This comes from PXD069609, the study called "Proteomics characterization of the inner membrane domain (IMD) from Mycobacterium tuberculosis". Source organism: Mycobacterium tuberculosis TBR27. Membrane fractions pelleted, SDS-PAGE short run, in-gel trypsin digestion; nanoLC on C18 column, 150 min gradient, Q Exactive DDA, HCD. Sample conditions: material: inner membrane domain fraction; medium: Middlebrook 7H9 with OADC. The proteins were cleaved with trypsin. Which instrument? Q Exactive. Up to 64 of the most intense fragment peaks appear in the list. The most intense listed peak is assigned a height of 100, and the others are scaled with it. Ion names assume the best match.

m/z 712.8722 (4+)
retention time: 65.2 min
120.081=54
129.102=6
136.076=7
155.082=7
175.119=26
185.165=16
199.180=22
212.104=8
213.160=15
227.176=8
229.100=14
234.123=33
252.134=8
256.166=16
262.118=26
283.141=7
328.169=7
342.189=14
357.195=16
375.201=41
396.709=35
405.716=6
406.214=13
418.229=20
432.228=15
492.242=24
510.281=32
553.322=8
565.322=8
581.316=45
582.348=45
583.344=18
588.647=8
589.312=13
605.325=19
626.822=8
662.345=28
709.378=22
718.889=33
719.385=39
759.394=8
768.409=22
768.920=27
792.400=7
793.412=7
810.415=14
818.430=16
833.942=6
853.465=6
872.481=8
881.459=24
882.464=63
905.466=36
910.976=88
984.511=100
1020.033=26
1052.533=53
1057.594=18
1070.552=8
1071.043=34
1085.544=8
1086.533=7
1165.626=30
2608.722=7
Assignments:
175.119 → y1
582.348 → y5
626.822 → y11^2
662.345 → y12^2
718.889 → y13^2
768.409 → y14^2
833.942 → y15^2
882.464 → y16^2
588.647 → y16^3
910.976 → y17^2
984.511 → y18^2
1020.033 → y19^2
1070.552 → y20^2
342.189 → b3
510.281 → b5
581.316 → b6
709.378 → b7
810.415 → b8
405.716 → b8^2
881.459 → b9
1085.544 → b11
565.322 → y5-NH3
792.400 → b8-H2O
396.709 → b8-H2O^2
432.228 → b9-H2O^2
553.322 → a6
853.465 → a9
155.082 → internal GP
185.165 → internal VL-CO
212.104 → internal NP
213.160 → internal VL
229.100 → internal PM
252.134 → internal PPG
256.166 → internal LAA
283.141 → internal NPA
328.169 → internal PMV
120.081 → imm. F
583.344 → y5 isotope
719.385 → y13^2 isotope
768.920 → y14^2 isotope
1086.533 → b11 isotope
Call: ARNPAAQTAFGPMVLAAVEQNEPPGRR
Posterior probability: 99%
Mods: none
Elemental formula: C122H198N40O37S
Mass error: +1.2 ppm
Explained intensity: 67%
Bonds covered: 15 of 26
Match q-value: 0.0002
Protein: S-adenosyl-L-methionine-dependent methyltransferase (A4S10_02876, A0A045HDJ9)
Position in protein: 2-28
Protein's organism: Mycobacterium tuberculosis
Measured neutral mass: 2847.460 Da